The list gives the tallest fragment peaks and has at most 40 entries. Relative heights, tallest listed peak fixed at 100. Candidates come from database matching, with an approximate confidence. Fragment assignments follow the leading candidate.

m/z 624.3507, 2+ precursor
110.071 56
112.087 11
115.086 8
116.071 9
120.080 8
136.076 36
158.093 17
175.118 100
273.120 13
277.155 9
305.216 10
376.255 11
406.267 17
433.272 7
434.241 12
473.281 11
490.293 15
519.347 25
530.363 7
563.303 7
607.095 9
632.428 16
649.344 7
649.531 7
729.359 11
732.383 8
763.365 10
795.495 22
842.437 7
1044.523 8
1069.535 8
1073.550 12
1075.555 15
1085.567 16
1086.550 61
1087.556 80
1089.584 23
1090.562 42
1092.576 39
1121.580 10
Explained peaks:
- y1, 175.118
- imm(Y), 136.076
- b2, 519.347
- b4, 795.495
- b1, 406.267
- y1-NH3, 158.093
- b3, 632.428
- y2-NH3, 273.120
- imm(R-NH3), 112.087
- y5, 729.359
- tag ion, 305.216
- y6, 842.437
Candidate: (+304.21)-TILYYDR (98%)
Mods: a TMTpro tag on the N-terminus; Calculated mass: 1246.6882 Da; Share of listed intensity explained: 36%; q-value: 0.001; Source protein: Isoform A of Ketohexokinase (KHK, P50053-2); Species: Homo sapiens; Neutral mass: 1246.687 Da

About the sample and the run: Source species: Homo sapiens. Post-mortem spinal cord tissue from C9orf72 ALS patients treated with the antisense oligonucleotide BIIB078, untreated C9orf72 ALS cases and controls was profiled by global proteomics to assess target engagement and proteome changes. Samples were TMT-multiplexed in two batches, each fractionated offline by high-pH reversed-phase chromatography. Sample details: run type: fraction series; material: spinal cord tissue; extract: high-pH reversed-phase peptide fraction; fraction: 86. Cleaved with trypsin. The measurements used Orbitrap Astral as the mass spectrometer and HCD for fragmentation.